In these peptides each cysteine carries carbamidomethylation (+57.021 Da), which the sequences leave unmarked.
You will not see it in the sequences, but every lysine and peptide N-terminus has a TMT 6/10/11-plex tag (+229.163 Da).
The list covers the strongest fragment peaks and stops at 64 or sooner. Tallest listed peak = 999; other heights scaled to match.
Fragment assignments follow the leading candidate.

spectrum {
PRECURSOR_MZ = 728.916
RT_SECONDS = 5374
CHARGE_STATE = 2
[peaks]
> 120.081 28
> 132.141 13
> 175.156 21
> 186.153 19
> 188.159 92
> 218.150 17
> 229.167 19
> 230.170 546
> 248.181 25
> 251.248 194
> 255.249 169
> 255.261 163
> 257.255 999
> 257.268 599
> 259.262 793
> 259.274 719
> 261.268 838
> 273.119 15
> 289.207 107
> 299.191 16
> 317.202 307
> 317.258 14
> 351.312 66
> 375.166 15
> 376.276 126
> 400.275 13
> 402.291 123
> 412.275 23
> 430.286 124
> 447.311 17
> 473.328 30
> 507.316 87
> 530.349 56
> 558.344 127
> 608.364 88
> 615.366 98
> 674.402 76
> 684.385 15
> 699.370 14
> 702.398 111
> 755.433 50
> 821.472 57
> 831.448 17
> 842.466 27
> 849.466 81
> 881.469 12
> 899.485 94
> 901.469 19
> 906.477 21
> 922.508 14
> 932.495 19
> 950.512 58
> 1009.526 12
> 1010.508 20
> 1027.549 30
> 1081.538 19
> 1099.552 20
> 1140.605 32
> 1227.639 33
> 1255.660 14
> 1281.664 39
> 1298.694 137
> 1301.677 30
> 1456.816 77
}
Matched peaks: y1+ +K at 376.276, y2+ +M at 507.316, y3+ +T at 608.364, y4+ +F at 755.433, y5+ +S at 842.466, y6+ +G at 899.485, y7+ +Q at 1027.549, b1+ +S at 317.202, b2+ +L at 430.286, b3+ +Q at 558.344, b4+ +G at 615.366, b5+ +S at 702.398, b6+ +F at 849.466, b7+ +T at 950.512, y6-H2O+ at 881.469, y7-H2O+ at 1009.526, y7-NH3+ at 1010.508, b2-H2O+ at 412.275, b5-H2O+ at 684.385, b6-H2O+ at 831.448, b7-H2O+ at 932.495, a1+ at 289.207, a2+ at 402.291, a3+ at 530.349, a5+ at 674.402, a6+ at 821.472, precursor+ at 1456.816, internal QGS at 273.119, Imm-F at 120.081, cleaved tag at 230.170
Candidate: SLQGSFTMK (0.99)
Elemental formula: C59[13C]8H111N13[15N]2O18S; Matched intensity: 33%; Bond coverage: 8 of 8; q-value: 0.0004; Neutral mass: 1455.817 Da; Residues the ladder does not order: none

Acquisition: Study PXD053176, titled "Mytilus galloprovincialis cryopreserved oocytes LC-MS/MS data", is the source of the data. organism=Mytilus galloprovincialis. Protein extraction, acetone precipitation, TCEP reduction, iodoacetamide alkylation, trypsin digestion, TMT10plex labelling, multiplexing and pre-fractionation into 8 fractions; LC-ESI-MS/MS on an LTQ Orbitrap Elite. Digest: trypsin. Instrument: LTQ Orbitrap Elite.